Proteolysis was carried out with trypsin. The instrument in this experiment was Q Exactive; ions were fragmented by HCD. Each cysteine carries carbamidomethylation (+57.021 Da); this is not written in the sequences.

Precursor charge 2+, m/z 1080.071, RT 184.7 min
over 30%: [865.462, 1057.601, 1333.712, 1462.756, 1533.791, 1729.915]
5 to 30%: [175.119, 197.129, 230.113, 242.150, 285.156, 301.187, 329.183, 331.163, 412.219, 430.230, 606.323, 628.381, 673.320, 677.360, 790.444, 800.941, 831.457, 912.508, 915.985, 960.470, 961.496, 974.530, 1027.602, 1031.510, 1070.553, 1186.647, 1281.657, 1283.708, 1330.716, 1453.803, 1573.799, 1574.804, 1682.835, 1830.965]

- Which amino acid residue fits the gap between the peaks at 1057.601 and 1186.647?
  Taking the difference yields 129.046, in agreement with glutamate (E), residue mass 129.043.

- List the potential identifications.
  TGAVTPVAEFEPVALAGTSVSR 0.99

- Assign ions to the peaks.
  175.12: y1
197.13: PV internal
230.11: b3
242.15: LAG internal
301.19: a4
329.18: b4
412.22: b5-H2O
430.23: b5
606.32: y6
673.32: PVAEFE internal
677.36: y7
790.44: y8
865.46: y17(2+)
915.99: y18(2+)
1057.60: y11
1186.65: y12
1333.71: y13
1462.76: y14
1533.79: y15
1729.92: y17
1830.97: y18